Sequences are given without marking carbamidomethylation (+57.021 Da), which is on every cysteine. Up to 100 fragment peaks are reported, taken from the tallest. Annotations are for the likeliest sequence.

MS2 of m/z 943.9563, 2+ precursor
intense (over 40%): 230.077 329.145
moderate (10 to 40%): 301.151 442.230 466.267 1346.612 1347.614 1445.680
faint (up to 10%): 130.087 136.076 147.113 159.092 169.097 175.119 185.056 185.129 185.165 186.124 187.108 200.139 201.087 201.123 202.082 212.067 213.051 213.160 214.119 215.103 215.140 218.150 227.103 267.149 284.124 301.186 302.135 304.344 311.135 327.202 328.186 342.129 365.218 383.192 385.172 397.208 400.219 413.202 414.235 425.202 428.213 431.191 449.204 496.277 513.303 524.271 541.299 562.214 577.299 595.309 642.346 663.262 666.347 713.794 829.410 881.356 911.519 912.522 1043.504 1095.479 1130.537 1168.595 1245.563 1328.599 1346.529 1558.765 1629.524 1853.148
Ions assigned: 130.087 is y1-NH3; 136.076 is Imm-Y; 147.113 is y1; 169.097 is internal-SV-H2O; 185.165 is internal-VL-CO; 186.124 is internal-NV-CO; 187.108 is internal-SV; 200.139 is y2-H2O; 201.087 is internal-AE; 201.123 is y2-NH3; 202.082 is a2; 212.067 is b2-H2O; 213.051 is b2-NH3; 213.160 is internal-VL; 214.119 is internal-NV; 215.103 is internal-VD; 218.150 is y2; 230.077 is b2; 284.124 is internal-DSV-H2O; 301.151 is a3; 302.135 is internal-DSV; 311.135 is b3-H2O; 327.202 is internal-NVL; 329.145 is b3; 365.218 is y3; 414.235 is a4; 425.202 is b4-NH3; 442.230 is b4; 449.204 is internal-VDYA; 466.267 is y4; 513.303 is a5; 524.271 is b5-NH3; 541.299 is b5; 577.299 is y5-H2O; 595.309 is y5; 642.346 is b6; 666.347 is y6; 829.410 is y7; 1043.504 is y9; 1130.537 is y10; 1245.563 is y11; 1328.599 is y12-H2O; 1346.612 is y12; 1347.614 is y12 isotope; 1445.680 is y13; 1558.765 is y14
Peptide call: DNVLVTDSVDYAETFAK
Assignment confidence: 99%
Mods: none | Molecular formula: C83H127N19O31 | Precursor error: +1.9 ppm | Bonds covered: 14 of 16 | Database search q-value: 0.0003 | Observed mass: 1885.898 Da | Order not shown by the fragments: D1-N2, V9-D10

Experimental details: The proteins had been digested by trypsin. Mass spectrometer: Q Exactive.